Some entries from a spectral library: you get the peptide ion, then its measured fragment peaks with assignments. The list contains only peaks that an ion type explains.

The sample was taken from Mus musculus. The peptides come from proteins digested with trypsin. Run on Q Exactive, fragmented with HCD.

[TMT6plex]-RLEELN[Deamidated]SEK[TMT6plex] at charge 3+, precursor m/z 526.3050
102.056 17 Imm-E
193.640 12 b1^2
230.171 61 intact tag
244.155 5 y2-H2O^2
314.703 28 b3^2
376.276 45 y1
379.224 47 b4^2
435.766 9 b5^2
482.330 16 b2-NH3
484.274 5 b6-H2O^2
493.280 96 b6^2
505.319 17 y2
592.351 100 y3
611.372 24 b3-NH3
628.397 5 b3
707.378 17 y4
740.414 22 b4-NH3
757.442 10 b4
870.526 5 b5
985.550 7 b6
Match confidence: 0.99